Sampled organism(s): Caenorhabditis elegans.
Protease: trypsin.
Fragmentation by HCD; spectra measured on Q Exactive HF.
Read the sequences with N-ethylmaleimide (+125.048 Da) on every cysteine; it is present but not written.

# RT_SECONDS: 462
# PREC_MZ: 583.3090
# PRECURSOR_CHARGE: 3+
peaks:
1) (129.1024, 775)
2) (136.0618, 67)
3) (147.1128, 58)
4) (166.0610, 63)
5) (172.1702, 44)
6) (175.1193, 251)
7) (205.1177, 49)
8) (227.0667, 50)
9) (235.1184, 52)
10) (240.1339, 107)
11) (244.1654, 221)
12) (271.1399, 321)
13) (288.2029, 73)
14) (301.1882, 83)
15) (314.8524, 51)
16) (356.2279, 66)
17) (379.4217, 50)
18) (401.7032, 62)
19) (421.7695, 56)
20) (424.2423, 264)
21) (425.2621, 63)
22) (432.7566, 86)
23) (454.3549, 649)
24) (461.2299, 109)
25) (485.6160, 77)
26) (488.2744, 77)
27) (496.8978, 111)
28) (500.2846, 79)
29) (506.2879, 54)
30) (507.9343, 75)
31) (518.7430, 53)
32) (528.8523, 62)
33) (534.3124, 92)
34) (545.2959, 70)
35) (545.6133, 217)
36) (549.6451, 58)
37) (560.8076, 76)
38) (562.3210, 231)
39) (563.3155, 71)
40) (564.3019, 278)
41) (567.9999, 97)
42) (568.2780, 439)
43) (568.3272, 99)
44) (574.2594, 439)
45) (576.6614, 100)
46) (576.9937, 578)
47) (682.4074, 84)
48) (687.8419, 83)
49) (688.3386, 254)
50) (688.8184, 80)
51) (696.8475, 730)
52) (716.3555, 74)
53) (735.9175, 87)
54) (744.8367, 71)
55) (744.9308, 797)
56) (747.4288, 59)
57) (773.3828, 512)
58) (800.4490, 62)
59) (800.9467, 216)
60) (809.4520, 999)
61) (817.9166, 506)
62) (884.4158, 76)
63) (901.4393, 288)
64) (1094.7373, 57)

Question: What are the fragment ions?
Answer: 129.1024 [y1-H2O]; 147.1128 [y1]; 244.1654 [y2]; 301.1882 [y3]; 356.2279 [b2]; 424.2423 [b6++]; 488.2744 [b7++]; 500.2846 [y5]; 545.6133 [y14+++]; 568.2780 [y11++]; 687.8419 [y13-H2O++]; 688.3386 [y13-NH3++]; 696.8475 [y13++]; 716.3555 [y7]; 773.3828 [y8]; 817.9166 [y14++]; 884.4158 [y9-NH3]; 901.4393 [y9]

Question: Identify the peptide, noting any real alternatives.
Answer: IK[GG]EKPHQGSEAQGPK (very strong)